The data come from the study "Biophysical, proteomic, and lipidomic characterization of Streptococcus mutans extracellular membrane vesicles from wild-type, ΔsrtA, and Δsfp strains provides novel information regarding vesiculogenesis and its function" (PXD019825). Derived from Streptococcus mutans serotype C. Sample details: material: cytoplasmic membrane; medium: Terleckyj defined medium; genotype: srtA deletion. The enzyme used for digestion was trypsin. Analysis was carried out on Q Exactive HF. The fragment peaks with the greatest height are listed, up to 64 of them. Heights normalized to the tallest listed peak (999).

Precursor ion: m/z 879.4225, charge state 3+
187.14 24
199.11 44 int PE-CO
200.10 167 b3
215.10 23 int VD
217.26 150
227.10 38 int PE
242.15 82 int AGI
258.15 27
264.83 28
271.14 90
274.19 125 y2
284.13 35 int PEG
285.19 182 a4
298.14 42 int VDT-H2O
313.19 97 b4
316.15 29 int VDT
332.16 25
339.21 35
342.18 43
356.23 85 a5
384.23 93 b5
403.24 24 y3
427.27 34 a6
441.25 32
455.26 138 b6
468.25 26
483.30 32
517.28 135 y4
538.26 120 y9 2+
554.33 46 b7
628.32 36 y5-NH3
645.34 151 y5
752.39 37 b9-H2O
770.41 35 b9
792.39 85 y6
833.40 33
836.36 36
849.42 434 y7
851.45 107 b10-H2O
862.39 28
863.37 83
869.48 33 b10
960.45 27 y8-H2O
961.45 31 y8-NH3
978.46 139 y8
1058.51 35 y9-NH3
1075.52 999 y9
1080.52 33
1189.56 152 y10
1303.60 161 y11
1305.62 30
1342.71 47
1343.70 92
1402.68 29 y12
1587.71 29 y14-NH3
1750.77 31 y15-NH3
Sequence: AAGIAAVDTVYSDVNNPEGFQNEVR [0.99]
Chemical formula: C113H174N32O41; Backbone bonds with an ion: 18 of 24; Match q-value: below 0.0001; Protein's organism: Streptococcus mutans